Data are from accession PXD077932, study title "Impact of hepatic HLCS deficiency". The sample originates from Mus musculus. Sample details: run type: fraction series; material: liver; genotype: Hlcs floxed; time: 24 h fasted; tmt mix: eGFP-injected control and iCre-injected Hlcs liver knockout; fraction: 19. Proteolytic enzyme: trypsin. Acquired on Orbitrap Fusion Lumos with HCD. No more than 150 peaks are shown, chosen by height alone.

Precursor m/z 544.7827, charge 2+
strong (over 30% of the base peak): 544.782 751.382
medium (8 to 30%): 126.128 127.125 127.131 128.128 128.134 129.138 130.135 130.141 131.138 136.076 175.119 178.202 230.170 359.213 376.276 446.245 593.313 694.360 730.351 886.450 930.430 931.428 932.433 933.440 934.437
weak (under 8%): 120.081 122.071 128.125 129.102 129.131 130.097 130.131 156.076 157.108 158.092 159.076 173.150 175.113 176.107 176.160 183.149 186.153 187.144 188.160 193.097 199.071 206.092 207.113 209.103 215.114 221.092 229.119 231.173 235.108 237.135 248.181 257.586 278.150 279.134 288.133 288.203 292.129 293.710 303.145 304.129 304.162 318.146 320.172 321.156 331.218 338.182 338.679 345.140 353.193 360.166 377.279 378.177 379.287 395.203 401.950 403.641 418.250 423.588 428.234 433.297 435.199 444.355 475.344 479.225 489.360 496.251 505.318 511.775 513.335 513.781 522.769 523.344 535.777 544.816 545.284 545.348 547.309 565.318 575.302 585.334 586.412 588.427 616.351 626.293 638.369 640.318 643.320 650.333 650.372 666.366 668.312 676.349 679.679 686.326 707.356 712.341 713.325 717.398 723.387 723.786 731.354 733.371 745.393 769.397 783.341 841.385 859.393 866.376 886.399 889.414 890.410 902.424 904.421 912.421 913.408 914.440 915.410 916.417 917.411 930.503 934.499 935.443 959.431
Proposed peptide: [+229.1629]-ESFTGYR
Confidence: 99%
Other contenders: none found
Mods: a TMT 6/10/11-plex tag on the N-terminus; Monoisotopic mass: 1087.5501 Da; Bond coverage: 6 of 6; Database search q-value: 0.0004; From protein: Trimethyllysine dioxygenase, mitochondrial (Tmlhe, Q91ZE0); Taxon: Mus musculus; Precursor neutral mass: 1087.551 Da; Residues whose order the peaks leave open: none
Labelled peaks: 544.782 p^2; 751.382 b5; 136.076 imm(Y); 128.128 reporter; 126.128 reporter; 130.135 reporter; 175.119 y1; 230.170 tag ion; 730.351 y6; 128.134 reporter; 127.131 reporter; 129.138 reporter; 130.141 reporter; 593.313 b3; 446.245 b2; 694.360 b4; 127.125 reporter; 886.450 a6; 131.138 reporter; 359.213 b1; 321.156 y2-NH3; 158.092 y1-NH3; 565.318 a3; 129.131 reporter; 331.218 a1; 733.371 b5-H2O; 535.777 p-H2O^2; 479.225 y4-NH3; 120.081 imm(F); 378.177 y3-NH3; 666.366 a4; 193.097 internal GY-CO; 914.440 b6; 545.284 p^2 13C; 643.320 y5; 395.203 y3; 496.251 y4; 575.302 b3-H2O; 723.387 a5; 418.250 a2; 338.182 y2; 235.108 internal SF; 428.234 b2-H2O; 676.349 b4-H2O; 626.293 y5-NH3; 221.092 internal GY; 130.131 reporter; 207.113 internal SF-CO; 712.341 y6-H2O; 157.108 y1-H2O; 713.325 y6-NH3; 128.125 reporter; 731.354 y6 13C; 231.173 tag ion 13C; 159.076 internal TG; 320.172 y2-H2O